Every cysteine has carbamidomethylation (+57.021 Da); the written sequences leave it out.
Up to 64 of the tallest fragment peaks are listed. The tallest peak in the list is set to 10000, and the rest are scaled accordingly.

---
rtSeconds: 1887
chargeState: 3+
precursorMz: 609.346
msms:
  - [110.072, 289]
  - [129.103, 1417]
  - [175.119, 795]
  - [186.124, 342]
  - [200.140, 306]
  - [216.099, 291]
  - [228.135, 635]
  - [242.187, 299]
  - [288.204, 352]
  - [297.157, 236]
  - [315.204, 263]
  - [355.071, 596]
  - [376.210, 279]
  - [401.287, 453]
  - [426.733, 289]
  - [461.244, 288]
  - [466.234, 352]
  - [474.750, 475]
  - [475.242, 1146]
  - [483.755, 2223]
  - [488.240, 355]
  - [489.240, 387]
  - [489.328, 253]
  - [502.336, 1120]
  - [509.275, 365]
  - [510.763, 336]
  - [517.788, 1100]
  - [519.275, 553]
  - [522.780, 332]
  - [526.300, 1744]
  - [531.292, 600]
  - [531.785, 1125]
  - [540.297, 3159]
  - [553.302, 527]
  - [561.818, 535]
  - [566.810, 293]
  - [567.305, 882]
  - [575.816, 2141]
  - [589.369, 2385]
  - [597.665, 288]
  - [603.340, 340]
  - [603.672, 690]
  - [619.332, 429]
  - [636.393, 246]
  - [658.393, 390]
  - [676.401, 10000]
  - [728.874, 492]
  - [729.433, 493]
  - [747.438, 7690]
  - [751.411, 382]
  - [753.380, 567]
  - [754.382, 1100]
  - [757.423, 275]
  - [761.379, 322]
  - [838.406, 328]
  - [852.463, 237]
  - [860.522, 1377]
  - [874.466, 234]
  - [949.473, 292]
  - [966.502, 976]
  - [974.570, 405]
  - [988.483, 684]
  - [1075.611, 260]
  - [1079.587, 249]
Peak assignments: 175.119 is y1, 288.204 is y2, 401.287 is y3, 502.336 is y4, 589.369 is y5, 676.401 is y6, 747.438 is y7, 860.522 is y8, 974.570 is y9, 1075.611 is y10, 728.874 is y13++, 242.187 is b2, 751.411 is b6, 376.210 is b6++, 852.463 is b7, 426.733 is b7++, 966.502 is b8, 483.755 is b8++, 1079.587 is b9, 540.297 is b9++, 575.816 is b10++, 619.332 is b11++, 658.393 is y6-H2O, 729.433 is y7-H2O, 489.328 is b4-H2O, 949.473 is b8-NH3, 474.750 is b8-H2O++, 475.242 is b8-NH3++, 531.292 is b9-H2O++, 531.785 is b9-NH3++, 566.810 is b10-H2O++, 567.305 is b10-NH3++, 603.340 is precursor-H2O+++, 603.672 is precursor-NH3+++, 200.140 is internal NL-CO, 216.099 is internal TN, 228.135 is internal NL, 110.072 is H immonium
ID: KLKHEDTNLASSTIIR - 50% / KLKHEDTNLASSTLLR - 50%

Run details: In terms of species, the sample is from Homo sapiens. Fragment ions were generated by HCD.